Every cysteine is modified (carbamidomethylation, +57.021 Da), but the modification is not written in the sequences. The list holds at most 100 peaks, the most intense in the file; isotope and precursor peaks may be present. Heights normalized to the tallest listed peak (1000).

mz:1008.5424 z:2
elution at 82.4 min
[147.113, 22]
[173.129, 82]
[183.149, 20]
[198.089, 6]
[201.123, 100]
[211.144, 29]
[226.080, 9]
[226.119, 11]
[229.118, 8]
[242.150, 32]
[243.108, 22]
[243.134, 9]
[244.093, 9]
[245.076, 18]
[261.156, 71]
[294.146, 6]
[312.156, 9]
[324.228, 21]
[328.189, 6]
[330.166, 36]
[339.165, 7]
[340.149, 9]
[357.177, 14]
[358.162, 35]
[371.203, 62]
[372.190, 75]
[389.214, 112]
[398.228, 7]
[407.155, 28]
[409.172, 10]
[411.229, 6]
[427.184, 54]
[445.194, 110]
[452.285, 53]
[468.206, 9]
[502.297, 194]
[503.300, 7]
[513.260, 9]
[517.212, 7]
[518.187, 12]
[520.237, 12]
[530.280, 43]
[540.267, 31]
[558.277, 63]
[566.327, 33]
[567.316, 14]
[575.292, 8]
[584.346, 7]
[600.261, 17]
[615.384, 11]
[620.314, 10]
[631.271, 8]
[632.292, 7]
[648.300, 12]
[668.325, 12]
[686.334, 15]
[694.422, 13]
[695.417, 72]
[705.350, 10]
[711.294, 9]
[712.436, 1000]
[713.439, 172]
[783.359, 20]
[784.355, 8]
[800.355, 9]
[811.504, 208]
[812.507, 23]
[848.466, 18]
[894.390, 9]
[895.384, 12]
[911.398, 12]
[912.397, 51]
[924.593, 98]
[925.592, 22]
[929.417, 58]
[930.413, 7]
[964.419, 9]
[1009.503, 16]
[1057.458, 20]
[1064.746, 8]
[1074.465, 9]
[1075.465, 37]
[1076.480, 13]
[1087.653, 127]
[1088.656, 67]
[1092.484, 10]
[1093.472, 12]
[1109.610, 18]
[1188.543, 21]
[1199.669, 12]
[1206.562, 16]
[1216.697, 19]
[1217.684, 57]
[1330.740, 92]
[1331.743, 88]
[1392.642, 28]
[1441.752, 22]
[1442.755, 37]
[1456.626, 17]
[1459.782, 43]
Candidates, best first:
#1 SLEDLQNEYLVPIIQNK - 90%
Mods: none | Chemical formula: C90H146N22O30 | Monoisotopic mass: 2015.0575 Da | Error: +6.3 ppm | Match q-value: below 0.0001 | Neutral mass: 2015.070 Da | Order not shown by the fragments: S1-L2
Identified fragments: 147.113 [y1], 173.129 [a2], 183.149 [internal-PI-CO], 201.123 [b2], 211.144 [internal-PI], 229.118 [internal-DL], 242.150 [internal-LQ], 243.108 [internal-QN], 243.134 [internal-LE], 244.093 [internal-NE], 245.076 [internal-ED], 261.156 [y2], 312.156 [b3-H2O], 324.228 [internal-PII], 330.166 [b3], 340.149 [internal-LED-H2O], 357.177 [internal-DLQ], 358.162 [internal-LED], 371.203 [y3-H2O], 372.190 [y3-NH3], 389.214 [y3], 407.155 [internal-NEY], 427.184 [b4-H2O], 445.194 [b4], 452.285 [internal-PIIQ], 502.297 [y4], 503.300 [y4 iso1], 520.237 [internal-NEYL], 530.280 [a5], 540.267 [b5-H2O], 558.277 [b5], 566.327 [internal-PIIQN], 615.384 [y5], 668.325 [b6-H2O], 686.334 [b6], 712.436 [y6], 713.439 [y6 iso1], 783.359 [b7-NH3], 784.355 [b7-NH3 iso1], 811.504 [y7], 812.507 [y7 iso1], 912.397 [b8-NH3], 924.593 [y8], 925.592 [y8 iso1], 929.417 [b8], 930.413 [b8 iso1], 1074.465 [b9-H2O], 1075.465 [b9-NH3], 1087.653 [y9], 1088.656 [y9 iso1], 1092.484 [b9], 1188.543 [b10-NH3], 1199.669 [y10-NH3], 1216.697 [y10], 1330.740 [y11], 1331.743 [y11 iso1]

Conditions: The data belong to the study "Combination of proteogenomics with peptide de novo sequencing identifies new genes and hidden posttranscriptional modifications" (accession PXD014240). The biological material was derived from Sordaria macrospora. Sample details: strain: R19027 (wild type); genotype: wild type; genome: PRJNA391581; material: mycelium; time: 7 days; medium: BMM liquid medium; method: trypsin digestion, pH 8. Proteins were digested with trypsin.